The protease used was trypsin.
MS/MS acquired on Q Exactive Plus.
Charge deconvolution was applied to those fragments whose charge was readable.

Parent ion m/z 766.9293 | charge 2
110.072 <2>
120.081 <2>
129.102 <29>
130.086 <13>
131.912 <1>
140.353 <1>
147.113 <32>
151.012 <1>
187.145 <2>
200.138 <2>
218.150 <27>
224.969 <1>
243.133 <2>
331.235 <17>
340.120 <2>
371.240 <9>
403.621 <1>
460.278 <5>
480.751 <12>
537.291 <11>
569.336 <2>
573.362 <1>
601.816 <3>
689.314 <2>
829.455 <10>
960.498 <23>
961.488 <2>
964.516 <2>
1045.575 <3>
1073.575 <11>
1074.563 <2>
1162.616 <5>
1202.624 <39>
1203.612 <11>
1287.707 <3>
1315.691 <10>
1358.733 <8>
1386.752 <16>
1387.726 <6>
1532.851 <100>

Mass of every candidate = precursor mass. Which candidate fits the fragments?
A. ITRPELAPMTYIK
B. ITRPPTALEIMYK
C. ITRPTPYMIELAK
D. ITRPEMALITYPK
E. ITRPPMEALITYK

C - ITRPTPYMIELAK.

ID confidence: 0.99
What each peak is:
147.113 → y1+
218.150 → y2+
331.235 → y3+
460.278 → y4+
573.362 → y5+
964.516 → y8+
1162.616 → y10+
371.240 → b3+
569.336 → b5+
829.455 → b7+
960.498 → b8+
480.751 → b8++
1073.575 → b9+
537.291 → b9++
1202.624 → b10+
601.816 → b10++
1386.752 → b12+
129.102 → y1-H2O+
130.086 → y1-NH3+
200.138 → y2-H2O+
187.145 → a2+
1532.851 → precursor+
243.133 → IE internal